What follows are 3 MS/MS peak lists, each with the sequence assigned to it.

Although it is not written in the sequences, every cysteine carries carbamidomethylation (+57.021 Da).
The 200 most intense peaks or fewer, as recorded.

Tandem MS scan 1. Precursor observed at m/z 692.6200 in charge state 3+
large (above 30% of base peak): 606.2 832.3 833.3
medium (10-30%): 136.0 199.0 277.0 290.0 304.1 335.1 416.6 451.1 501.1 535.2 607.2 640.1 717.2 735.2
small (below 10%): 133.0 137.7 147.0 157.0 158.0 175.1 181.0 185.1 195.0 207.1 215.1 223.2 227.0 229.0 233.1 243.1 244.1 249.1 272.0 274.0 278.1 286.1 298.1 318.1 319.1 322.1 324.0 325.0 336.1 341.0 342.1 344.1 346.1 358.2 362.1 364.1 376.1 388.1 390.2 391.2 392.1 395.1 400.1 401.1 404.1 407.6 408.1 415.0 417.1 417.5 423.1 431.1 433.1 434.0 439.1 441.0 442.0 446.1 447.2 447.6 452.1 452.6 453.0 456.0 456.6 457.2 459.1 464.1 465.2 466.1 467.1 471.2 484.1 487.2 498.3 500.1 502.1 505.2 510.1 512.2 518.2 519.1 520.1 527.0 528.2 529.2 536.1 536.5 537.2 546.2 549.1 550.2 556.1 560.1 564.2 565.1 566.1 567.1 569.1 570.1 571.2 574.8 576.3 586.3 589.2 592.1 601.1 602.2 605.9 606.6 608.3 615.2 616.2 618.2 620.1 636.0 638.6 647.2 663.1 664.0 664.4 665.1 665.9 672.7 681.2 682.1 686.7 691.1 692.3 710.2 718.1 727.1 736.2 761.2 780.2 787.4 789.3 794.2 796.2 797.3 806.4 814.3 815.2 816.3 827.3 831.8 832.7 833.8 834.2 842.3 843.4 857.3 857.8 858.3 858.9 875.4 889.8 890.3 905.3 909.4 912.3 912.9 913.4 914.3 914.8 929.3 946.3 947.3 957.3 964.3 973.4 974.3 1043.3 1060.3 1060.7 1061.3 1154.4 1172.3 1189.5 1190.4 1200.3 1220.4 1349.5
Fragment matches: Imm-Y 136.0 | a2 147.0 | y1 175.1 | b3-H2O 304.1 | b3 322.1 | y2 335.1 | y7^2+ 416.6 | b4-H2O 433.1 | b4-H2O 13C 434.0 | b4 451.1 | b4 13C 452.1 | y3 464.1 | y3 13C 465.2 | y4 535.2 | y4 13C 536.1 | b5 564.2 | y5 606.2 | y6-H2O 717.2 | y6-H2O 13C 718.1 | y6 735.2 | y6 13C 736.2 | y7 832.3 | y8 946.3 | y8 13C 947.3 | y9 1060.3 | y10 1189.5 | y11 1349.5
Top hit: SSFEIYCENNPEAAECR (secure, 99%)
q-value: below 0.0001
Order not fixed by the main ion series: S1-F3

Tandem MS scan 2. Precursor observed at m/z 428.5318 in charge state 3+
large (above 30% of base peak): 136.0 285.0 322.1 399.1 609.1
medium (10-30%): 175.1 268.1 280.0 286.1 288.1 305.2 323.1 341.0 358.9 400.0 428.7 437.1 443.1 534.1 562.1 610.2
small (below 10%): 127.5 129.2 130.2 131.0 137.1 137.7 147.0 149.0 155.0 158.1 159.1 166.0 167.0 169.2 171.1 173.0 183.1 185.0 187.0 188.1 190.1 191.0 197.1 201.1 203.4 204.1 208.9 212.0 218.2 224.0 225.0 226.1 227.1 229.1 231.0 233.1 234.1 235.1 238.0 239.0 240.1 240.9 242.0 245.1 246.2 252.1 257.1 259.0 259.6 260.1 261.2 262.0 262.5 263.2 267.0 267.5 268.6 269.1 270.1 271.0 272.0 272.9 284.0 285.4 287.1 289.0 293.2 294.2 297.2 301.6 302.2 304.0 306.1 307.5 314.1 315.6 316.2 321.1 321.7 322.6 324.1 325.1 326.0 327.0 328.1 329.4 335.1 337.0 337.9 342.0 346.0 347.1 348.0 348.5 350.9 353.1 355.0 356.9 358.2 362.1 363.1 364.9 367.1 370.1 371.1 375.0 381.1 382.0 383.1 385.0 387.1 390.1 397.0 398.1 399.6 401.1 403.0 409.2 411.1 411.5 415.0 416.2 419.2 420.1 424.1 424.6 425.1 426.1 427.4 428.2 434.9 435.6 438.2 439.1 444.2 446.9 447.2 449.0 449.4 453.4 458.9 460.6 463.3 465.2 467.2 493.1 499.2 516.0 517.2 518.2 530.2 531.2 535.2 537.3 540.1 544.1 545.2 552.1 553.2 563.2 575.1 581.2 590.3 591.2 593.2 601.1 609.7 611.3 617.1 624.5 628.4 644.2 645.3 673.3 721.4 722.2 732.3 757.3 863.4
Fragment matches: Imm-Y 136.0 | y1 175.1 | b2 285.0 | y5^2+ 305.2 | y2 322.1 | b3-H2O 381.1 | b3 399.1 | y3 437.1 | y3 13C 438.2 | y7^2+ 443.1 | y4-H2O or a4 534.1 | y4 552.1 | y4 13C 553.2 | b4 562.1 | b4 13C 563.2 | y5 609.1 | y6 722.2
Top hit: FHNYLGDDFR (secure, 99%)
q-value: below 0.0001
Order not fixed by the main ion series: F1-H2

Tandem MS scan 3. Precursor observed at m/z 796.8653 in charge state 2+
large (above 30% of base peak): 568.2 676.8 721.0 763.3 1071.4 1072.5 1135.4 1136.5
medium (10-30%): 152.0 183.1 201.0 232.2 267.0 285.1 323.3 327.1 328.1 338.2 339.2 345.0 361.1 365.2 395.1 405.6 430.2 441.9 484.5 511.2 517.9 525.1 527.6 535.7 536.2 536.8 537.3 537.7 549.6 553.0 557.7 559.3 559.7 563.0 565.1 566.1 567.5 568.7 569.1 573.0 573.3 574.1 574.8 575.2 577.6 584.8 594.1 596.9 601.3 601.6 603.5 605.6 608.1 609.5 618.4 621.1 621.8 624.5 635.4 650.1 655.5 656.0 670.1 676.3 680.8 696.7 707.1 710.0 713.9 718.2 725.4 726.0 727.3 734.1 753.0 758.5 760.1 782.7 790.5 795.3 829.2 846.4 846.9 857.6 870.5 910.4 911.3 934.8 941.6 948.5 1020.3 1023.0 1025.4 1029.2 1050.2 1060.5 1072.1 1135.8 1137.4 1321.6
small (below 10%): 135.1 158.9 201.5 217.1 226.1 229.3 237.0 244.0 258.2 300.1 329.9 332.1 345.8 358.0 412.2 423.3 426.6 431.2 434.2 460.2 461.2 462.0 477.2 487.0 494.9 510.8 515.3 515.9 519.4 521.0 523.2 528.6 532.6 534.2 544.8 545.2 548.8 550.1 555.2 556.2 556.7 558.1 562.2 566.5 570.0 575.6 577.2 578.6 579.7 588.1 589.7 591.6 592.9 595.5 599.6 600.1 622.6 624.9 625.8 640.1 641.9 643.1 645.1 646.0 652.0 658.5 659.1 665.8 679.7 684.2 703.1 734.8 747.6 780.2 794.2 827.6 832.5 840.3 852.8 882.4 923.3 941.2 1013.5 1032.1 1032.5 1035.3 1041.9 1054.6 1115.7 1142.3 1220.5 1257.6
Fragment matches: b2-H2O 183.1 | b2 201.0 | y2 232.2 | y3 361.1 | a5 430.2 | y4 460.2 | b6-H2O 537.3 | b6 555.2 | y5-NH3 558.1 | y10^2+ 568.2 | y5 575.2 | y6 676.3 | y8 910.4 | y10 1135.4 | y12 1321.6
Top hit: LSAGEPQSM(+15.99)TDVEGR (secure, 99%)
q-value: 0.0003
Order not fixed by the main ion series: L1-S2, G4-E5, S8-M9, G14-R15

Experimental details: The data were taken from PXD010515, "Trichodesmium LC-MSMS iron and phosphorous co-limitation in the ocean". The sample comes from Trichodesmium erythraeum IMS101. The sample: strain: IMS101. The peptides result from digestion with trypsin. Source instrument: Orbitrap Fusion. Expect fragment mass errors of up to 0.5 m/z.